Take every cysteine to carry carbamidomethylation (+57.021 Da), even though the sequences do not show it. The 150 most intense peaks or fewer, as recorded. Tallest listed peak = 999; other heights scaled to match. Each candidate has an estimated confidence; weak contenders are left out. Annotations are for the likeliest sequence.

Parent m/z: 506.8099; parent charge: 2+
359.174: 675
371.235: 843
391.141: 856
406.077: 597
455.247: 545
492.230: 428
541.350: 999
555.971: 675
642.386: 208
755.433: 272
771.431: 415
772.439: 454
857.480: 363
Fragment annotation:
b3 371.235
b4-NH3 455.247
y5 541.350
b6 642.386
y7 771.431
Putative peptide: LKETGLVPR
Certainty: 98%
Elemental formula: C45H81N13O13
Mass error: -2.4 ppm
Share of listed intensity explained: 41%
Backbone bonds with an ion: 4 of 8
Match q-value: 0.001
Order not shown by the fragments: L1-K2, G5-L6, V7-R9

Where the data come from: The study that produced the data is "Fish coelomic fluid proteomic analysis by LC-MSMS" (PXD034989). Digest: trypsin. The experiment used timsTOF Pro as its mass spectrometer.